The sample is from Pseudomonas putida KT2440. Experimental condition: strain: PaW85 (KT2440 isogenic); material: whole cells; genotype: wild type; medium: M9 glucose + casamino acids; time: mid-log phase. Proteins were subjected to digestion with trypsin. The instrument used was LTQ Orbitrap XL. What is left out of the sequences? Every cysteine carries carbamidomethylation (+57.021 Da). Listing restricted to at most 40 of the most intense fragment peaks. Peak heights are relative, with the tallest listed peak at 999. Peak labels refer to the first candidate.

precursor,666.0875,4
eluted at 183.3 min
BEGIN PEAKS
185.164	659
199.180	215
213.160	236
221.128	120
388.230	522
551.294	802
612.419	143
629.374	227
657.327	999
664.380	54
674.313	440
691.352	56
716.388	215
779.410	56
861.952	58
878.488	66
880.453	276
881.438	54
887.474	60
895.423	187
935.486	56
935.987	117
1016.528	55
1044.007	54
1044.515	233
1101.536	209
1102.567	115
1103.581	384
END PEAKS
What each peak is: 779.410 -> y(6); 880.453 -> y(7); 691.352 -> y(12)^2; 861.952 -> y(15)^2; 935.486 -> y(16)^2; 1044.007 -> y(18)^2; 213.160 -> b(2); 185.164 -> a(2); 935.987 -> y(16)^2 13C
Peptide: IVFTNGCFDILHAGHVTYLEQAR [fairly high]
Modified residues: only the fixed ones | Calculated monoisotopic mass: 2660.3169 Da | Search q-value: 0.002 | From protein: Bifunctional protein HldE (hldE, Q88D93) | Location: 341-363 | Taxon: Pseudomonas putida | Neutral mass: 2660.321 Da